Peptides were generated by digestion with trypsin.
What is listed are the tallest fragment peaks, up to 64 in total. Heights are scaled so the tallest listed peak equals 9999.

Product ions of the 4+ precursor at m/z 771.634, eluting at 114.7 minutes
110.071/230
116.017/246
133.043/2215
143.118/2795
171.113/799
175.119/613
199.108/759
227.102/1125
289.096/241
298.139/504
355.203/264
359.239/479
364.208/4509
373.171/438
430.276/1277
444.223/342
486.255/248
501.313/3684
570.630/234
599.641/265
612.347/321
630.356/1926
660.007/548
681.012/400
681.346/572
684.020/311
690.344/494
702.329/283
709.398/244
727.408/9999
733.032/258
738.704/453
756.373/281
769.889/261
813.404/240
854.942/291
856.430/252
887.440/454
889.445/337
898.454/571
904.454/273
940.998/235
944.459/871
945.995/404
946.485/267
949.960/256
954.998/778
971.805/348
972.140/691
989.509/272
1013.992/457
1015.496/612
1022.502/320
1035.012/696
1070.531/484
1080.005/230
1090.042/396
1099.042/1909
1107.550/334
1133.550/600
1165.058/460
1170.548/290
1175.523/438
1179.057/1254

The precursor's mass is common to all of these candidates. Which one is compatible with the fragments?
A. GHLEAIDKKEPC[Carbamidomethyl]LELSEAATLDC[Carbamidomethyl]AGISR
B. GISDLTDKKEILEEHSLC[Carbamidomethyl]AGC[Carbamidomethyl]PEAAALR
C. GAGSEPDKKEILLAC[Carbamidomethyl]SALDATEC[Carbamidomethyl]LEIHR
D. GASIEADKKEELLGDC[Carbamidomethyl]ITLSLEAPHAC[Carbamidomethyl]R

Answer: B (GISDLTDKKEILEEHSLC[Carbamidomethyl]AGC[Carbamidomethyl]PEAAALR). Count the b and y ions that match: 1 for A, 27 for B, 4 for C and 2 for D.

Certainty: 99%
Fragment assignments:
  175.119 y1
  359.239 y3
  430.276 y4
  501.313 y5
  630.356 y6
  727.408 y7
  364.208 y7++
  887.440 y8
  444.223 y8++
  944.459 y9
  1015.496 y10
  1175.523 y11
  904.454 y24+++
  971.805 y26+++
  171.113 b2
  373.171 b4
  486.255 b5
  702.329 b7
  854.942 b15++
  898.454 b16++
  954.998 b17++
  1035.012 b18++
  690.344 b18+++
  1070.531 b19++
  1099.042 b20++
  733.032 b20+++
  1179.057 b21++
  612.347 y6-H2O
  709.398 y7-H2O
  355.203 y7-H2O++
  813.404 b8-NH3
  889.445 b16-H2O++
  945.995 b17-H2O++
  946.485 b17-NH3++
  1090.042 b20-H2O++
  1170.548 b21-NH3++
  143.118 a2
  199.108 internal-PE-CO
  227.102 internal-PE
  289.096 internal-C[Carbamidomethyl]AG
  298.139 internal-PEA
  110.071 H immonium
  133.043 C(cam) immonium
  972.140 y26+++ M+1